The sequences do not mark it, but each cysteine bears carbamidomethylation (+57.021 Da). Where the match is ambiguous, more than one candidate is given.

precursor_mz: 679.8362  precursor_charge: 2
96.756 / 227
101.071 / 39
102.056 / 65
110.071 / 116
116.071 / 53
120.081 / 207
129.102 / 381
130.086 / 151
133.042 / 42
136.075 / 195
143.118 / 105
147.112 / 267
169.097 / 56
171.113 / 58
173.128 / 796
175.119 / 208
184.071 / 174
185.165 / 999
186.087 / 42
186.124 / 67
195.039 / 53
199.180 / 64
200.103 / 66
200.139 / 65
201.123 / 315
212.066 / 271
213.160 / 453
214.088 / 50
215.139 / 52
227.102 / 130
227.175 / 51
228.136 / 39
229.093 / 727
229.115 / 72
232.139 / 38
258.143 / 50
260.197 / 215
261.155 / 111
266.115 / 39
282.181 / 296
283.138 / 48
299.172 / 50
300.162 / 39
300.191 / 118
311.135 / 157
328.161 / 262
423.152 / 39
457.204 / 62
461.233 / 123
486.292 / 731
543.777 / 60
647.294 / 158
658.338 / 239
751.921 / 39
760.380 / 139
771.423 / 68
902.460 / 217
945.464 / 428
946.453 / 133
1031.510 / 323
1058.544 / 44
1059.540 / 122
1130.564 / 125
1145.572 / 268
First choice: NNVEMLGDPELK - confident, 99%
PTMs: none
Calculated mass: 1357.6548 Da
Share of listed intensity explained: 38%
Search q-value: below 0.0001
Identified fragments: 486.292 [y(4)] | 229.093 [b(2)] | 129.102 [y(1)-H2O] | 1031.510 [y(9)] | 212.066 [b(2)-NH3] | 147.112 [y(1)] | 328.161 [b(3)] | 658.338 [y(6)] | 902.460 [y(8)] | 260.197 [y(2)] | 311.135 [b(3)-NH3] | 130.086 [y(1)-NH3] | 1130.564 [y(10)] | 771.423 [y(7)] | 102.056 [imm. E] | 457.204 [b(4)] | 300.162 [a(3)]

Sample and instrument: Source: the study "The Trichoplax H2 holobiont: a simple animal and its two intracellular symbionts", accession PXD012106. The sample was prepared from Trichoplax sp. H2. Conditions of this sample: material: whole animals. Peptides were produced with trypsin as the protease. For these measurements the instrument was Q Exactive and fragmentation was done by HCD.